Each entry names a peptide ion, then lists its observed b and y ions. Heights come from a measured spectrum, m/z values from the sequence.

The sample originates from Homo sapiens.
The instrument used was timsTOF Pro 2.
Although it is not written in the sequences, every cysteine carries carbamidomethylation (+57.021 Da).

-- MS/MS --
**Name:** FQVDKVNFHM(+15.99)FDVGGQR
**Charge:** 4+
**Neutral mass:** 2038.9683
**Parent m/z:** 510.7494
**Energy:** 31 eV
{276.134, 47} b2
{360.199, 11} y3
{417.220, 100} y4
{489.756, 31} b8^2
{490.230, 29} b4
{516.289, 48} y5
{531.743, 36} y9^2
{558.285, 37} b9^2
{631.316, 35} y6
{631.803, 40} b10^2
{662.299, 50} y11^2
{711.833, 53} y12^2
{775.880, 26} y13^2
{778.384, 29} y7
{925.420, 15} y8
{978.504, 12} b8
{1062.479, 26} y9

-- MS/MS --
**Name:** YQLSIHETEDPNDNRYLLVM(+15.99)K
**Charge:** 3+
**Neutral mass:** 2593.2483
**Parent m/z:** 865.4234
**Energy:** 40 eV
{292.129, 32} b2
{526.800, 62} y8^2
{605.329, 78} b5
{689.861, 69} y11^2
{926.941, 44} y15^2
{995.470, 81} y16^2
{1101.521, 72} b9
{1151.061, 40} b19^2
{1152.070, 100} y19^2
{1216.548, 23} b10
{1224.579, 69} b20^2

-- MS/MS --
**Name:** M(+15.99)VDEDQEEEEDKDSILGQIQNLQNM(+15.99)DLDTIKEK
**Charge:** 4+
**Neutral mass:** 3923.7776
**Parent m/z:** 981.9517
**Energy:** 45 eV
{247.111, 32} b2
{276.155, 68} y2
{404.250, 66} y3
{491.181, 19} b4
{606.208, 46} b5
{618.382, 23} y5
{675.832, 63} y11^2
{732.374, 81} y12^2
{846.493, 19} y7
{848.312, 69} b14^2
{904.854, 60} b15^2
{961.520, 48} y8
{973.996, 54} y16^2
{992.351, 19} b8
{1002.507, 94} y17^2
{1053.936, 65} b18^2
{1059.049, 56} y18^2
{1110.478, 48} b19^2
{1115.591, 56} y19^2
{1174.508, 100} b20^2
{1288.071, 98} b22^2
{1365.464, 53} b11
{1577.784, 7} y13